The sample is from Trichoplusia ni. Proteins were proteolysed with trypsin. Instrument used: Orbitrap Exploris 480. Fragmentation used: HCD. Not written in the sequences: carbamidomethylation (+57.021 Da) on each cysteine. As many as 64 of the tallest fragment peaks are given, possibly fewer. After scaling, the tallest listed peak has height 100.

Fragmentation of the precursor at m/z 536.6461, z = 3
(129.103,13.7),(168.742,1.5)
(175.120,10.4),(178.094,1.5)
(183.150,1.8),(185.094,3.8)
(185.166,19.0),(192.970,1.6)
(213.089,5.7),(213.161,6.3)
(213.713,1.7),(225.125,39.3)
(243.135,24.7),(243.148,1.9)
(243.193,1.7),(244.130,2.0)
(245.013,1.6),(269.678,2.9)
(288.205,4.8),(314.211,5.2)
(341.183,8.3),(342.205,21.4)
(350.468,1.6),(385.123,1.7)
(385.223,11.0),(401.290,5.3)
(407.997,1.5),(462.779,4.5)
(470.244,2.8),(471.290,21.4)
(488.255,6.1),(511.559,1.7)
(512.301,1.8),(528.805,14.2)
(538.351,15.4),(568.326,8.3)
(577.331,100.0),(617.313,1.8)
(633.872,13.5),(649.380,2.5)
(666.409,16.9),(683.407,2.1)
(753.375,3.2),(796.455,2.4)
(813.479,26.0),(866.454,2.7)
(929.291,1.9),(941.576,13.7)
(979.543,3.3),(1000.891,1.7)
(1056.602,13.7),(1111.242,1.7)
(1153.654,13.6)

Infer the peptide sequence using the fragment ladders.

Converting the precursor at m/z 536.6461 (3+) to neutral mass gives 1606.916 Da.

y series read C-terminus first; origin at water plus a proton (19.018):
y1 175.120: +156.102 = R
y2 288.205: +113.085 = L/I
y3 401.290: +113.085 = L/I
y4 538.351: +137.061 = H
y5 666.409: +128.058 = Q
y6 813.479: +147.070 = F
y7 941.576: +128.097 = K
y8 1056.602: +115.026 = D
y9 1153.654: +97.052 = P
Step from the last y ion to MH+: 454.27 = residues left unassigned

b ladder from the N-terminus, baseline proton = 1.007:
b2 243.135: +242.128 = a gap, perhaps E + L/I, or K + N
b3 342.205: +99.070 = V

b 342.205 plus y 1153.654 differs from the neutral mass plus two protons by 113.07 = L/I

Reading, N- to C-terminus: [242.128 Da]VLPDKFQHLLR (unresolved stretches are given as masses). Read L as L or I.

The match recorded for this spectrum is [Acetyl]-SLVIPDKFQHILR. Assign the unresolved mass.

- [Acetyl]-SL: calculated 242.127, observed 242.128
The whole peptide comes to 1606.920 Da, against 1606.916 measured.

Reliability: 99%
Peak assignments:
m/z 175.120: y1
m/z 185.094: int PD-CO
m/z 185.166: int LV-CO
m/z 213.089: int PD
m/z 213.161: int LV
m/z 225.125: b2-H2O
m/z 243.135: b2
m/z 244.130: int DK
m/z 269.678: y4 2+
m/z 288.205: y2
m/z 314.211: a3
m/z 341.183: int PDK
m/z 342.205: b3
m/z 401.290: y3
m/z 462.779: y7-NH3 2+
m/z 471.290: y7 2+
m/z 488.255: int PDKF
m/z 528.805: y8 2+
m/z 538.351: y4
m/z 568.326: y9-H2O 2+
m/z 577.331: y9 2+
m/z 633.872: y10 2+
m/z 649.380: y5-NH3
m/z 666.409: y5
m/z 683.407: y11 2+
m/z 753.375: int PDKFQH
m/z 796.455: y6-NH3
m/z 813.479: y6
m/z 941.576: y7
m/z 1056.602: y8
m/z 1153.654: y9